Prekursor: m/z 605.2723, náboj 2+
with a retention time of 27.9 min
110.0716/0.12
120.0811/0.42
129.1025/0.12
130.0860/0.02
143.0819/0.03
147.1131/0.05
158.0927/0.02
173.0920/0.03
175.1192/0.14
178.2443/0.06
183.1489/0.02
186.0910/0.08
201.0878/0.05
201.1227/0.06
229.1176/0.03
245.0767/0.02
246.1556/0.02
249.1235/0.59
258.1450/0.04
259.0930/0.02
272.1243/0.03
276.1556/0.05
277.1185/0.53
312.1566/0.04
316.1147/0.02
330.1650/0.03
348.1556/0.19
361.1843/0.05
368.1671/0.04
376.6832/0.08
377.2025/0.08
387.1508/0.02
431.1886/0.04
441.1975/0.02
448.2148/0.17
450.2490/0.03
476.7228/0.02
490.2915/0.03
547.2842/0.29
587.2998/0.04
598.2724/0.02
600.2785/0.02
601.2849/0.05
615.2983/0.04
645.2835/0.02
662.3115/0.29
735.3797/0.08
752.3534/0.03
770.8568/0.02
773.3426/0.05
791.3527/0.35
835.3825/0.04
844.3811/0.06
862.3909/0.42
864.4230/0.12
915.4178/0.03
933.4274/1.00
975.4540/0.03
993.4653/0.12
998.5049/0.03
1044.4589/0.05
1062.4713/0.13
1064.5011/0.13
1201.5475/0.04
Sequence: FEAAEDVSGER (near certain, 99%)
Elemental formula: C50H76N14O21; Calculated mass: 1208.5309 Da; Precursor mass error: -0.7 ppm; Share of listed intensity explained: 73%; Cleavages seen: 9 of 10; Measured neutral mass: 1208.530 Da
Peak identities: y1 (175.1192), y3 (361.1843), y4 (448.2148), y5 (547.2842), y6 (662.3115), y7 (791.3527), y8 (862.3909), y9 (933.4274), y10 (1062.4713), b2 (277.1185), b3 (348.1556), y1-NH3 (158.0927), y4-NH3 (431.1886), y6-NH3 (645.2835), y7-H2O (773.3426), y8-H2O (844.3811), y9-H2O (915.4178), y10-H2O (1044.4589), a2 (249.1235), internal AA (143.0819), internal EA-CO (173.0920), internal EA (201.0878), internal ED (245.0767), internal EAA (272.1243), internal AED (316.1147), internal AAED (387.1508), imm F (120.0811)
Looks chimeric with: KEEVEHAEEEGVQFR (3+, m/z 605.96): b2 (258.1450), y3 (450.2490), b5 (615.2983), y6 (735.3797), b6 (752.3534), y7 (864.4230), y8 (993.4653), y9 (1064.5011)

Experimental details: Source species: Moorella thermoacetica ATCC 39073. Recorded for this sample: strain: ATCC 39073. The protease used was trypsin. Note that the data were acquired on Orbitrap Fusion Lumos with HCD fragmentation.